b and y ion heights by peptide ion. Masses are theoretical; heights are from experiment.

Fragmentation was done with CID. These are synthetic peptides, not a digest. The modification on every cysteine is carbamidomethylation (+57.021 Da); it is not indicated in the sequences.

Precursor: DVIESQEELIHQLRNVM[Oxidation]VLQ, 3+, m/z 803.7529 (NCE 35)
<peaks>
1132.091	100 [b19(2+)]
1075.549	52 [b18(2+)]
1098.078	9 [y18(2+)]
1026.015	8 [b17(2+)]
1041.536	8 [y17(2+)]
952.497	5 [b16(2+)]
977.015	5 [y16(2+)]
767.891	3 [b13(2+)]
740.427	2 [y12(2+)]
260.160	2 [y2]
933.499	1 [y15(2+)]
719.376	1 [y6]
627.343	1 [y10(2+)]
711.349	1 [b12(2+)]
672.320	1 [b6]
875.477	1 [y7]
647.320	1 [b11(2+)]
359.229	1 [y3]
457.229	1 [b4]
506.264	1 [y4]
845.942	1 [b14(2+)]
869.469	1 [y14(2+)]
902.963	1 [b15(2+)]
1043.489	1 [b9]
328.187	1 [b3]
988.561	1 [y8]
544.261	1 [b5]
930.405	1 [b8]
1156.573	1 [b10]
605.333	1 [y5]
1116.619	1 [y9]
438.242	1 [y7(2+)]
1147.612	1 [y19(2+)]
1293.632	1 [b11]
1253.678	1 [y10]
1421.691	1 [b12]
1534.775	1 [b13]
1366.762	1 [y11]
1690.876	1 [b14]
1479.846	1 [y12]
</peaks>

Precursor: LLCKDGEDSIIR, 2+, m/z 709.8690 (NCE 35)
<peaks>
687.349	100 [b6]
596.785	78 [y10(2+)]
904.437	76 [y8]
488.319	39 [y4]
603.346	38 [y5]
653.327	36 [y11(2+)]
789.410	35 [y7]
516.770	26 [y9(2+)]
1032.532	25 [y9]
931.419	22 [b8]
630.328	19 [b5]
1192.563	18 [y10]
466.213	9 [b8(2+)]
387.206	9 [b3]
288.203	9 [y2]
1244.619	8 [b11]
732.389	8 [y6]
515.301	8 [b4]
395.209	7 [y7(2+)]
344.178	7 [b6(2+)]
566.271	7 [b10(2+)]
1131.535	7 [b10]
1018.451	5 [b9]
816.392	4 [b7]
227.175	3 [b2]
401.287	3 [y3]
</peaks>

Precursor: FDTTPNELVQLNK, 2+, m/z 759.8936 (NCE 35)
<peaks>
1054.589	100 [y9]
502.298	20 [y4]
527.798	20 [y9(2+)]
1017.489	13 [b9]
628.846	11 [y11(2+)]
601.367	11 [y5]
1155.637	11 [y10]
714.451	8 [y6]
578.322	8 [y10(2+)]
465.198	7 [b4]
1258.631	7 [b11]
1145.547	6 [b10]
374.240	6 [y3]
1256.684	5 [y11]
263.103	5 [b2]
918.420	4 [b8]
1372.674	4 [b12]
261.156	4 [y2]
364.150	3 [b3]
805.336	3 [b7]
957.536	3 [y8]
843.493	3 [y7]
686.359	2 [y12(2+)]
676.294	1 [b6]
1371.711	1 [y12]
562.251	1 [b5]
422.250	1 [y7(2+)]
479.272	1 [y8(2+)]
</peaks>